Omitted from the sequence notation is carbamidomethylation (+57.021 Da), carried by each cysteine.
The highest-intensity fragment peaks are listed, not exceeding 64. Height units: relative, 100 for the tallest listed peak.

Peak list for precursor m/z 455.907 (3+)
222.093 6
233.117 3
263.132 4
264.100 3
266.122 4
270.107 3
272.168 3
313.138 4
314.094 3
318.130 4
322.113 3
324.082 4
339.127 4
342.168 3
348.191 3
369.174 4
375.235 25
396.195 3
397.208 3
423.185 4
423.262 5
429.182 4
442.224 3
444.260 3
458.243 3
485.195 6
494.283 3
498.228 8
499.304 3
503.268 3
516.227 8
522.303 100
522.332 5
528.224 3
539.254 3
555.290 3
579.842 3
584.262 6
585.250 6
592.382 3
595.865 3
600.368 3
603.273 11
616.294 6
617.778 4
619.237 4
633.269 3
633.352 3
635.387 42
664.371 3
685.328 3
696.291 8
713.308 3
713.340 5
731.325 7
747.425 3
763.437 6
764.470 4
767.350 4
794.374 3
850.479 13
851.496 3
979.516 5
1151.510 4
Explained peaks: y3 +ISR at 375.235 | y4 +F at 522.303 | y5 +I at 635.387 | y6 +Q at 763.437 | y7 +S at 850.479 | y8 +E at 979.516 | b5 at 516.227 | b6 +S at 603.273 | b7 +Q at 731.325 | b4-H2O at 369.174 | b5-H2O at 498.228 | b6-H2O at 585.250 | b7-H2O at 713.308 | internal TES at 318.130 | internal FIS at 348.191
Candidate sequences: {"DLGTESQIFISR": "near certain"}
Species: Homo sapiens
Stretches of unproven order: D1-T4, I10-R12

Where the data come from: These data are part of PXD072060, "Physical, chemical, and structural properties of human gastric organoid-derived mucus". The study's record names Homo sapiens and Sus scrofa domesticus. enzyme=trypsin. Measurements were performed with Bruker Daltonics timsTOF series as the instrument.